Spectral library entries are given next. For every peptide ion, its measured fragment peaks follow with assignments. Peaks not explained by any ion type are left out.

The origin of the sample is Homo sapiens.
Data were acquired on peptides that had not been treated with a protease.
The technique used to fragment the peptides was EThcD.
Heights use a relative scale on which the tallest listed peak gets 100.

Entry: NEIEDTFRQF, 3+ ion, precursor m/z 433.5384
120.081[14] "immonium F"
166.086[9] "y1"
216.098[18] "a2"
244.093[43] "b2"
357.177[40] "b3"
450.245[21] "y3"
486.220[21] "b4"
503.242[18] "c4"
567.267[17] "b9^2+"
575.778[72] "c9^2+"
580.288[7] "y4-NH3"
581.297[22] "z4"
597.313[27] "y4"
601.245[9] "b5"
618.272[31] "c5"
682.341[32] "z5"
702.294[12] "b6"
719.321[26] "c6"
797.365[12] "z6"
813.387[15] "y6"
866.385[23] "c7"
926.414[24] "z7"
942.432[12] "y7"
1022.491[94] "c8"
1039.496[38] "z8"
1055.521[10] "y8"
1150.546[14] "c9"
1168.541[100] "z9"
Match confidence: high, 99%

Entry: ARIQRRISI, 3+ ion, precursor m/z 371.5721
211.120[7] "b2-NH3"
245.172[18] "c2"
358.257[45] "c3"
399.763[58] "c6^2+"
456.303[33] "c7^2+"
472.294[34] "z4"
486.315[90] "c4"
499.820[27] "c8^2+"
513.329[20] "z8^2+"
628.404[64] "z5"
642.411[100] "c5"
756.461[36] "z6"
798.519[21] "c6"
869.548[44] "z7"
911.594[14] "c7"
1025.640[7] "z8"
1026.656[39] "z8+H"
Match confidence: high, 99%

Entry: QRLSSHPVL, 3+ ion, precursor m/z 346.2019
132.102[27] "y1"
302.195[66] "c2"
328.225[15] "y3"
412.236[18] "c7^2+"
415.278[37] "c3"
449.269[13] "z4"
461.767[45] "c8^2+"
536.296[16] "z5"
589.341[100] "c5"
623.329[20] "z6"
639.349[18] "y6"
692.347[24] "b6-NH3"
736.413[48] "z7"
892.517[17] "z8"
Match confidence: high, 99%

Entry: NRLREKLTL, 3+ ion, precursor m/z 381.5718
132.101[3] "y1"
233.149[3] "y2"
254.125[9] "b2-NH3"
271.151[12] "b2"
288.178[79] "c2"
375.569[6] "prec-H2O^3+"
375.900[6] "prec-NH3^3+"
401.262[78] "c3"
407.754[72] "c6^2+"
455.778[6] "b7^2+"
458.310[9] "z4"
464.296[42] "c7^2+"
474.329[13] "y4"
497.304[4] "b8-H2O^2+"
506.308[8] "b8^2+"
514.820[70] "c8^2+"
587.353[24] "z5"
603.370[9] "y5"
686.406[80] "c5"
743.454[69] "z6"
814.500[43] "c6"
856.538[100] "z7"
872.556[18] "y7"
927.583[12] "c7"
1013.642[22] "z8+H"
1028.628[11] "c8"
Match confidence: high, 99%